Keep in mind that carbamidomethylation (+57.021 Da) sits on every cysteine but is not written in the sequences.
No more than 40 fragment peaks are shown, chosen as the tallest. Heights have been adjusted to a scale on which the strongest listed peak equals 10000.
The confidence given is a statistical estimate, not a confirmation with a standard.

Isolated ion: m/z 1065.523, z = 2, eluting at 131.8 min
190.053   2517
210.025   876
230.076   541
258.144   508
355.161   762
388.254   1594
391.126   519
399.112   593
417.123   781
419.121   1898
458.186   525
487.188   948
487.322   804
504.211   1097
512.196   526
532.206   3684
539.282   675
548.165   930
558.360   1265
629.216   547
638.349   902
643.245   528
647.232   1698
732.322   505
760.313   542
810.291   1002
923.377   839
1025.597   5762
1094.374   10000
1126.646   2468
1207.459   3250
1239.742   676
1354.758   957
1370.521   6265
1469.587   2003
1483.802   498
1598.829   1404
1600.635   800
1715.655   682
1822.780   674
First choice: (ac)-M(ox)DNIDEDLTPEQIAVLQK
How sure: 0.90
Not ruled out: nothing close
Mods: acetylation on the N-terminus and oxidation on M1 | Elemental formula: C90H148N22O35S | Calculated monoisotopic mass: 2129.0198 Da | Bonds covered: 10 of 17 | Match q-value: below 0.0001 | From protein: Troponin C, isoform 2 (TpnC47D, P47948) | Taxon: Drosophila melanogaster
Explained peaks: b(1) 190.053, internal DN 230.076, y(2)-NH3 258.144, internal PEQ 355.161, y(3) 388.254, a(3) 391.126, b(3) 419.121, internal DNID 458.186, y(4) 487.322, a(4) 504.211, b(4) 532.206, internal PEQIA 539.282, y(5) 558.360, b(5)-H2O 629.216, internal PEQIAV 638.349, b(5) 647.232, y(9) 1025.597, y(10) 1126.646, y(12) 1354.758, y(13) 1483.802, y(14) 1598.829

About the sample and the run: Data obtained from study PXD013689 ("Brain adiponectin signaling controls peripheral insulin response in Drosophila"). Origin (species): Drosophila melanogaster. Anti-Myc µMACS immunoprecipitation from whole larval lysate, SDS elution, trypsin digestion, nanoLC-MS/MS on EASY-nLC 1000 with Q Exactive Plus; Mascot/Proline identification, spectral-count quantification with an edgeR negative-binomial test. Conditions of this sample: material: whole larvae lysate; extract: anti-Myc immunoprecipitation. Peptides were produced with trypsin as the protease.